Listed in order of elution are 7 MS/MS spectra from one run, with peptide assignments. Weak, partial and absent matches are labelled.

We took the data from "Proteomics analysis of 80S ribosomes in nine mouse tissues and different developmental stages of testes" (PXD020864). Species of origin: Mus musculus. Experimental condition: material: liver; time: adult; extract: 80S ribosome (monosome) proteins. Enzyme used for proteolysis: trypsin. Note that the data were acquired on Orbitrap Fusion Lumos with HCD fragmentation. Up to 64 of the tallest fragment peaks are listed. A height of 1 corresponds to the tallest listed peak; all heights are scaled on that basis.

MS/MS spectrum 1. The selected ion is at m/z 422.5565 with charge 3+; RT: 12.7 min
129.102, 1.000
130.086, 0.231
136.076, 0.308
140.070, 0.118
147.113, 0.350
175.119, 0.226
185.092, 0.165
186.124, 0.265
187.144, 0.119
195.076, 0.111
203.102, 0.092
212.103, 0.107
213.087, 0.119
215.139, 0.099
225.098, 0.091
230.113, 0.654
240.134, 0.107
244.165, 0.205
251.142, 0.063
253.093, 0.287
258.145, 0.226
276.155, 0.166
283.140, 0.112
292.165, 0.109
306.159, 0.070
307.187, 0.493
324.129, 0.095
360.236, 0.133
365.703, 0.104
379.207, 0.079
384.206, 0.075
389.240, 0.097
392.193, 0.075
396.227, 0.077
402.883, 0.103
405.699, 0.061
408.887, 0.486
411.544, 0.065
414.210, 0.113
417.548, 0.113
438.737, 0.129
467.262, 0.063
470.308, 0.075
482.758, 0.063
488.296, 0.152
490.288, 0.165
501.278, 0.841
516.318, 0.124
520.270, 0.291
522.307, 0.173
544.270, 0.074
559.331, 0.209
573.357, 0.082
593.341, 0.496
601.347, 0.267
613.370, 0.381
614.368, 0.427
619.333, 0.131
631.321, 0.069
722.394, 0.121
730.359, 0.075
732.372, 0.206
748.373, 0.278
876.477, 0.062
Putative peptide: no peptide assigned

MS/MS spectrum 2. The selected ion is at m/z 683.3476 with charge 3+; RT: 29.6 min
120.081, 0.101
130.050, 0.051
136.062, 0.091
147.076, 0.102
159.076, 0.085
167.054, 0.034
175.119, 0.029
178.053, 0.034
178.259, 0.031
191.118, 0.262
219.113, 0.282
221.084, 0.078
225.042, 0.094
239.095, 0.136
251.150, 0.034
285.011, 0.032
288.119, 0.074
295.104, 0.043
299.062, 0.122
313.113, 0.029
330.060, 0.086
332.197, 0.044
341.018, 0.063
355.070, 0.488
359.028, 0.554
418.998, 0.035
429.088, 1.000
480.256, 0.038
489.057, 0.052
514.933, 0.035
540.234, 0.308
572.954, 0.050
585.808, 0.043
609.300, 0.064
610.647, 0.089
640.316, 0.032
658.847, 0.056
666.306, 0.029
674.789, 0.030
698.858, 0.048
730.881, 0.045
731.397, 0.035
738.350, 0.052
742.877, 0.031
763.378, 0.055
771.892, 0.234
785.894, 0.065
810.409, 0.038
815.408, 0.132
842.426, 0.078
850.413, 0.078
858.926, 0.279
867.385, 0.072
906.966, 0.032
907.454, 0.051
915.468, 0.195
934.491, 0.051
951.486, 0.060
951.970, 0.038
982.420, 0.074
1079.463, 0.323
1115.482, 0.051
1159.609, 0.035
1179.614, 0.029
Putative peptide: AFLSSPEHVNRPINGN(-17.03)GKQ, 30% or AFLSSPEHVNRPIN(-17.03)GNGKQ, 30% or AFLSSPEHVN(-17.03)RPINGNGKQ, 10%
Positional isomers that this scan does not fully resolve.
Matched peaks, taking the likeliest candidate:
120.081, 0.101 = imm(F)
130.050, 0.051 = y1-NH3
136.062, 0.091 = none
147.076, 0.102 = y1
159.076, 0.085 = none
167.054, 0.034 = none
175.119, 0.029 = none
178.053, 0.034 = none
178.259, 0.031 = none
191.118, 0.262 = a2
219.113, 0.282 = b2
221.084, 0.078 = none
225.042, 0.094 = none
239.095, 0.136 = none
251.150, 0.034 = none
285.011, 0.032 = none
288.119, 0.074 = none
295.104, 0.043 = none
299.062, 0.122 = none
313.113, 0.029 = none
330.060, 0.086 = none
332.197, 0.044 = b3
341.018, 0.063 = none
355.070, 0.488 = none
359.028, 0.554 = none
418.998, 0.035 = none
429.088, 1.000 = none
480.256, 0.038 = none
489.057, 0.052 = none
514.933, 0.035 = none
540.234, 0.308 = none
572.954, 0.050 = y16^3+
585.808, 0.043 = none
609.300, 0.064 = none
610.647, 0.089 = y17^3+
640.316, 0.032 = none
658.847, 0.056 = y12^2+
666.306, 0.029 = none
674.789, 0.030 = none
698.858, 0.048 = none
730.881, 0.045 = none
731.397, 0.035 = none
738.350, 0.052 = none
742.877, 0.031 = none
763.378, 0.055 = y14-NH3^2+
771.892, 0.234 = y14^2+
785.894, 0.065 = none
810.409, 0.038 = y8
815.408, 0.132 = y15^2+
842.426, 0.078 = none
850.413, 0.078 = b16-NH3^2+
858.926, 0.279 = b16^2+
867.385, 0.072 = none
906.966, 0.032 = none
907.454, 0.051 = none
915.468, 0.195 = y17^2+
934.491, 0.051 = none
951.486, 0.060 = b18^2+
951.970, 0.038 = none
982.420, 0.074 = none
1079.463, 0.323 = none
1115.482, 0.051 = none
1159.609, 0.035 = none
1179.614, 0.029 = y11

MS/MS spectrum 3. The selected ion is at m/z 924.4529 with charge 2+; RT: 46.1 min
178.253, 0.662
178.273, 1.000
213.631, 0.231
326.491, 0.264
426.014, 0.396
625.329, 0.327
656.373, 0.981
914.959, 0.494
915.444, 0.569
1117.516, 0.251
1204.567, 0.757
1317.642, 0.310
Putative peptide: ENGTKLSMTNDPLEAAR at M+1, 90%
Mods: none
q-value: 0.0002
Residues the ladder does not order: E1-K5, M8-D11, P12-R17
Matched peaks:
178.253, 0.662 = none
178.273, 1.000 = none
213.631, 0.231 = none
326.491, 0.264 = none
426.014, 0.396 = none
625.329, 0.327 = b6-H2O
656.373, 0.981 = y6
914.959, 0.494 = precursor-H2O^2+
915.444, 0.569 = precursor-NH3^2+
1117.516, 0.251 = y10
1204.567, 0.757 = y11
1317.642, 0.310 = y12

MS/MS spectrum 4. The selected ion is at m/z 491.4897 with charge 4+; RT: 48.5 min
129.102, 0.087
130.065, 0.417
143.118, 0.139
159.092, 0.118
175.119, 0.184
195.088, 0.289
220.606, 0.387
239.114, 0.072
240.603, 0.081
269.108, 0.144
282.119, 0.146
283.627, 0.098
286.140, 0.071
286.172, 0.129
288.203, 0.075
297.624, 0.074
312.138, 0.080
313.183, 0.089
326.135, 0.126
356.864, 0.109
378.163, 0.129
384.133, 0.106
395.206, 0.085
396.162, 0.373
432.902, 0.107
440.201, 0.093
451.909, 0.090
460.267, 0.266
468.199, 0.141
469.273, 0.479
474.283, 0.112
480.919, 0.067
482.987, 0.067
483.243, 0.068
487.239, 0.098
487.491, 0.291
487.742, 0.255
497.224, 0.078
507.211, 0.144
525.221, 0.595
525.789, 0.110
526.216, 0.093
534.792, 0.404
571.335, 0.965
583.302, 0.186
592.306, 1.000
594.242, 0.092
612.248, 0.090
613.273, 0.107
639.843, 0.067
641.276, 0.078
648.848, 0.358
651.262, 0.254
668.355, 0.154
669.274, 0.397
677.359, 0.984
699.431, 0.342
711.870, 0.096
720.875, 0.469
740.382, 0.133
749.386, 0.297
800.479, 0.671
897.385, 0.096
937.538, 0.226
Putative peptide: unidentified

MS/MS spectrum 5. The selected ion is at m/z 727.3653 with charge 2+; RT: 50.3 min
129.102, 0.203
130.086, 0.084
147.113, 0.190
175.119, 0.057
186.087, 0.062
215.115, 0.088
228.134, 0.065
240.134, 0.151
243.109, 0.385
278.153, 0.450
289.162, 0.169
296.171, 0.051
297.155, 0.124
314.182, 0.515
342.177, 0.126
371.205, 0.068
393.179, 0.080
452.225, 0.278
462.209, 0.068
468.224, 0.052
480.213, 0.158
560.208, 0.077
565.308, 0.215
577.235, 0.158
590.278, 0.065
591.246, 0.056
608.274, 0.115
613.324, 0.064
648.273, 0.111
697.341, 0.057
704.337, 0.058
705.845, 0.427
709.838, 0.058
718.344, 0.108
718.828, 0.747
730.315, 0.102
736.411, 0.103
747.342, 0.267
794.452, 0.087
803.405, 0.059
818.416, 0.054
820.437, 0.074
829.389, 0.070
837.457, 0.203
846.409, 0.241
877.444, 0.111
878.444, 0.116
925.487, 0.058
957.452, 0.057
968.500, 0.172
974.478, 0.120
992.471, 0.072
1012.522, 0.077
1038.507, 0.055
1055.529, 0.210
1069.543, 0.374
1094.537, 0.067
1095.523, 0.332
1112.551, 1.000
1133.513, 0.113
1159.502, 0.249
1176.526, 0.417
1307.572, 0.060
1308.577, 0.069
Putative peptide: GGAGVGSMTK(+43.01)IYGGR, 90%
Mods: carbamylation on K10
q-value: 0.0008
Residues the ladder does not order: G1-A3
Matched peaks:
129.102, 0.203 = none
130.086, 0.084 = none
147.113, 0.190 = none
175.119, 0.057 = y1
186.087, 0.062 = b3
215.115, 0.088 = y2-NH3
228.134, 0.065 = internal AGV
240.134, 0.151 = none
243.109, 0.385 = b4
278.153, 0.450 = none
289.162, 0.169 = y3
296.171, 0.051 = none
297.155, 0.124 = none
314.182, 0.515 = a5
342.177, 0.126 = b5
371.205, 0.068 = none
393.179, 0.080 = none
452.225, 0.278 = y4
462.209, 0.068 = none
468.224, 0.052 = b7-H2O
480.213, 0.158 = none
560.208, 0.077 = none
565.308, 0.215 = y5
577.235, 0.158 = none
590.278, 0.065 = none
591.246, 0.056 = none
608.274, 0.115 = none
613.324, 0.064 = none
648.273, 0.111 = none
697.341, 0.057 = none
704.337, 0.058 = none
705.845, 0.427 = none
709.838, 0.058 = none
718.344, 0.108 = none
718.828, 0.747 = none
730.315, 0.102 = none
736.411, 0.103 = y6
747.342, 0.267 = none
794.452, 0.087 = none
803.405, 0.059 = none
818.416, 0.054 = none
820.437, 0.074 = y7-NH3
829.389, 0.070 = none
837.457, 0.203 = y7
846.409, 0.241 = none
877.444, 0.111 = none
878.444, 0.116 = none
925.487, 0.058 = none
957.452, 0.057 = none
968.500, 0.172 = y8
974.478, 0.120 = none
992.471, 0.072 = none
1012.522, 0.077 = none
1038.507, 0.055 = y9-NH3
1055.529, 0.210 = y9
1069.543, 0.374 = none
1094.537, 0.067 = y10-H2O
1095.523, 0.332 = y10-NH3
1112.551, 1.000 = y10
1133.513, 0.113 = none
1159.502, 0.249 = none
1176.526, 0.417 = none
1307.572, 0.060 = none
1308.577, 0.069 = none

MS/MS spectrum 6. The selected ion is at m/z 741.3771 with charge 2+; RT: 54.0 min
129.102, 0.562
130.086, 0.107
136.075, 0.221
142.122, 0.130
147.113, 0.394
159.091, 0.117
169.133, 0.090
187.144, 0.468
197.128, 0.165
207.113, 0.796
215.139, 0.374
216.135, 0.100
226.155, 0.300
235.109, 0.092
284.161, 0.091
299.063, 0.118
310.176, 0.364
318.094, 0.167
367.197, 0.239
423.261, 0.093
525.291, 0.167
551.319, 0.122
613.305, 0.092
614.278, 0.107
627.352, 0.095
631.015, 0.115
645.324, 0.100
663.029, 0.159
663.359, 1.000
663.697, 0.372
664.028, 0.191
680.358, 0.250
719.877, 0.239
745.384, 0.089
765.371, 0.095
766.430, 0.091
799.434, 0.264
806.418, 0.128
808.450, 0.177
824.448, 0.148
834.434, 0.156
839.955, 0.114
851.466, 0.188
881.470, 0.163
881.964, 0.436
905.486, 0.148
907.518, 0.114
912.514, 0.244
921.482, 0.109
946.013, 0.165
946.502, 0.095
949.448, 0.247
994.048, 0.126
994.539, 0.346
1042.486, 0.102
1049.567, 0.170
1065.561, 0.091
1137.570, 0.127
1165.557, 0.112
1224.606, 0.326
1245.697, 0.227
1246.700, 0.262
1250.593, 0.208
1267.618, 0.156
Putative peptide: LTSDDVK(+43.01)EQIYK, 90%
Mods: carbamylation on K7
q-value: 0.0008
Residues the ladder does not order: L1-T2, S3-D4, D5-V6
Matched peaks:
129.102, 0.562 = y1-H2O
130.086, 0.107 = y1-NH3
136.075, 0.221 = imm(Y)
142.122, 0.130 = none
147.113, 0.394 = y1
159.091, 0.117 = none
169.133, 0.090 = none
187.144, 0.468 = a2
197.128, 0.165 = b2-H2O
207.113, 0.796 = none
215.139, 0.374 = b2
216.135, 0.100 = none
226.155, 0.300 = none
235.109, 0.092 = none
284.161, 0.091 = b3-H2O
299.063, 0.118 = none
310.176, 0.364 = y2
318.094, 0.167 = internal SDD
367.197, 0.239 = none
423.261, 0.093 = y3
525.291, 0.167 = none
551.319, 0.122 = y4
613.305, 0.092 = none
614.278, 0.107 = none
627.352, 0.095 = none
631.015, 0.115 = none
645.324, 0.100 = none
663.029, 0.159 = none
663.359, 1.000 = none
663.697, 0.372 = none
664.028, 0.191 = none
680.358, 0.250 = y5
719.877, 0.239 = none
745.384, 0.089 = none
765.371, 0.095 = none
766.430, 0.091 = none
799.434, 0.264 = none
806.418, 0.128 = none
808.450, 0.177 = none
824.448, 0.148 = none
834.434, 0.156 = y6-NH3
839.955, 0.114 = none
851.466, 0.188 = y6
881.470, 0.163 = none
881.964, 0.436 = none
905.486, 0.148 = none
907.518, 0.114 = none
912.514, 0.244 = none
921.482, 0.109 = none
946.013, 0.165 = none
946.502, 0.095 = none
949.448, 0.247 = none
994.048, 0.126 = none
994.539, 0.346 = none
1042.486, 0.102 = none
1049.567, 0.170 = none
1065.561, 0.091 = y8
1137.570, 0.127 = none
1165.557, 0.112 = none
1224.606, 0.326 = none
1245.697, 0.227 = none
1246.700, 0.262 = none
1250.593, 0.208 = y10-NH3
1267.618, 0.156 = y10

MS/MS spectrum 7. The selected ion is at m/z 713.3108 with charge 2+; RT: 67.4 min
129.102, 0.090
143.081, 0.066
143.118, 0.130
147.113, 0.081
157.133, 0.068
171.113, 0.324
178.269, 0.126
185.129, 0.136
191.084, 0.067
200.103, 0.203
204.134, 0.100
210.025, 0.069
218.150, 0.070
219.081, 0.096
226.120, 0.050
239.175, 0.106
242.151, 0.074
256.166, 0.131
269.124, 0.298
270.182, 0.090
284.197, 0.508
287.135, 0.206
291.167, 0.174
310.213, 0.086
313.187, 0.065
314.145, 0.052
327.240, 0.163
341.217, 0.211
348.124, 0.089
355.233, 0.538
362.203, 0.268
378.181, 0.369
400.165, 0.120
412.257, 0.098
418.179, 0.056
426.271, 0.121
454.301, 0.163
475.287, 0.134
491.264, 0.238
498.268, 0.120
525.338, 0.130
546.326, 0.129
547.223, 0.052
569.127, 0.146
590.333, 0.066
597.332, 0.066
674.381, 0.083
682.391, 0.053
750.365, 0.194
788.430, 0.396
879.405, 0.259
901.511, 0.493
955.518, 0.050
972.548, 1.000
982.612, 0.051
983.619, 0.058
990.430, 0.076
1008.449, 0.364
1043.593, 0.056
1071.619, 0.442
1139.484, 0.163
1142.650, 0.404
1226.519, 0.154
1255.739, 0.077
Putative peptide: (+43.01)-GVSMEEC(+57.02)VLC(+57.02)AK, 85%
Mods: carbamylation on the N-terminus, carbamidomethylation on C7 and carbamidomethylation on C10
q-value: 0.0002
Residues the ladder does not order: G1-V2
Matched peaks:
129.102, 0.090 = y1-H2O
143.081, 0.066 = none
143.118, 0.130 = none
147.113, 0.081 = y1
157.133, 0.068 = none
171.113, 0.324 = none
178.269, 0.126 = none
185.129, 0.136 = none
191.084, 0.067 = none
200.103, 0.203 = b2
204.134, 0.100 = none
210.025, 0.069 = none
218.150, 0.070 = y2
219.081, 0.096 = none
226.120, 0.050 = none
239.175, 0.106 = none
242.151, 0.074 = none
256.166, 0.131 = none
269.124, 0.298 = b3-H2O
270.182, 0.090 = none
284.197, 0.508 = none
287.135, 0.206 = b3
291.167, 0.174 = none
310.213, 0.086 = none
313.187, 0.065 = none
314.145, 0.052 = none
327.240, 0.163 = none
341.217, 0.211 = none
348.124, 0.089 = internal SME
355.233, 0.538 = none
362.203, 0.268 = none
378.181, 0.369 = y3
400.165, 0.120 = b4-H2O
412.257, 0.098 = none
418.179, 0.056 = b4
426.271, 0.121 = none
454.301, 0.163 = none
475.287, 0.134 = none
491.264, 0.238 = y4
498.268, 0.120 = none
525.338, 0.130 = none
546.326, 0.129 = none
547.223, 0.052 = b5
569.127, 0.146 = none
590.333, 0.066 = y5
597.332, 0.066 = none
674.381, 0.083 = none
682.391, 0.053 = none
750.365, 0.194 = y6
788.430, 0.396 = none
879.405, 0.259 = y7
901.511, 0.493 = none
955.518, 0.050 = none
972.548, 1.000 = none
982.612, 0.051 = none
983.619, 0.058 = none
990.430, 0.076 = y8-H2O
1008.449, 0.364 = y8
1043.593, 0.056 = none
1071.619, 0.442 = none
1139.484, 0.163 = y9
1142.650, 0.404 = none
1226.519, 0.154 = y10
1255.739, 0.077 = none